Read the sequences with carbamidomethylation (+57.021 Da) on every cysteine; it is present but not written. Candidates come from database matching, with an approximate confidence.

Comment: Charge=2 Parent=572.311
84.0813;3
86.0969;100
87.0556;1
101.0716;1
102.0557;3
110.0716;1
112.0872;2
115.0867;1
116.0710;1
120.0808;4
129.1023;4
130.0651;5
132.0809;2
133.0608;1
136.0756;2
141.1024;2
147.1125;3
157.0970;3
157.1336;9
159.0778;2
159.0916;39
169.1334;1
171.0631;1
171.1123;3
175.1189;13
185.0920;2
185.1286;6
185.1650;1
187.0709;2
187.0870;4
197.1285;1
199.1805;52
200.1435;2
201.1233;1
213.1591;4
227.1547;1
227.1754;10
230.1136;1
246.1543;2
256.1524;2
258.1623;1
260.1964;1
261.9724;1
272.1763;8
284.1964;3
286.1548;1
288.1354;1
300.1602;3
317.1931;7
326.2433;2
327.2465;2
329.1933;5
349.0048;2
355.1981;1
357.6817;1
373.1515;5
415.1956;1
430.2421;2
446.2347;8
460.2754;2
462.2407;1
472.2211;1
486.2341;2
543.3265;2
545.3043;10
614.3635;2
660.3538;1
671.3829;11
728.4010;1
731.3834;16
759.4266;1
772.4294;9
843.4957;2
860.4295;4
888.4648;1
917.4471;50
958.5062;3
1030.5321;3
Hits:
1. LIGEWVEAAR (prob. 99%)
Mods: none
Intensity explained: 71%
Bond coverage: 9 of 9
Source protein: Dipeptidyl peptidase 2 (DPP7, A0A8I3PJI1)
Residues the ladder does not order: none
Assigned peaks:
immonium L/I: 86.0969
immonium E: 102.0557
immonium R-NH3: 112.0872
internal GE-CO: 159.0778
immonium W: 159.0916
internal IG: 171.1123
y1: 175.1189
internal GE: 187.0709
a2: 199.1805
b2: 227.1754
y2: 246.1543
internal WV-CO: 258.1623
b3: 284.1964
internal WV: 286.1548
y3: 317.1931
y6-NH3++: 357.6817
internal GEW: 373.1515
internal EWV: 415.1956
y4: 446.2347
internal GEWV: 472.2211
internal IGEW: 486.2341
y5: 545.3043
y6: 731.3834
y7: 860.4295
y8: 917.4471
y9: 1030.5321

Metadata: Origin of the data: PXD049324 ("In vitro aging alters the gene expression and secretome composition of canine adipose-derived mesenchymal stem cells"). Biological source: Canis lupus familiaris. Conditions of this sample: strain: adipose-derived mesenchymal stem cells; material: secretome (conditioned culture medium); health: healthy donor; medium: serum-free DMEM low glucose, 48 h; extract: TCA/deoxycholate protein precipitation, trypsin digest. Peptides were generated by digestion with trypsin. Mass spectrometer used: Q Exactive Plus.